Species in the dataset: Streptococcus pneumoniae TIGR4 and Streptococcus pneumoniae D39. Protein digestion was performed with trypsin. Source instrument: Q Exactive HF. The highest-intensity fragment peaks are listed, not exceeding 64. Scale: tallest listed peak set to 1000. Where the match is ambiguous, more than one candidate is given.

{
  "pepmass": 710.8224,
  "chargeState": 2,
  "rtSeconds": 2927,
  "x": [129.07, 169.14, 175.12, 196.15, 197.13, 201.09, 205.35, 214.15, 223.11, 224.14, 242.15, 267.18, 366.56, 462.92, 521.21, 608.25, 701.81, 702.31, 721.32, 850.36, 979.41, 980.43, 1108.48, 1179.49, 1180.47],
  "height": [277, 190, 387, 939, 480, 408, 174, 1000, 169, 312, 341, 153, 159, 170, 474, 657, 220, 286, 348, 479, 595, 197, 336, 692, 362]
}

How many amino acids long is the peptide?
The peptide is 12 residues long.

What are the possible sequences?
QIAEEELSGC(+57.02)ER - secure

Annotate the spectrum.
{"a2": 214.15, "y10": 1179.49, "y5": 608.25, "y8": 979.41, "y7": 850.36, "y4": 521.21, "AE internal": 201.09, "y1": 175.12, "y6": 721.32, "b2": 242.15, "b2-H2O": 224.14, "prec-NH3²⁺": 702.31, "prec-H2O²⁺": 701.81}

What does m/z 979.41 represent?
The identity of the m/z 979.41 peak is y8: the last 8 residues (EELSGCER), charge 1+.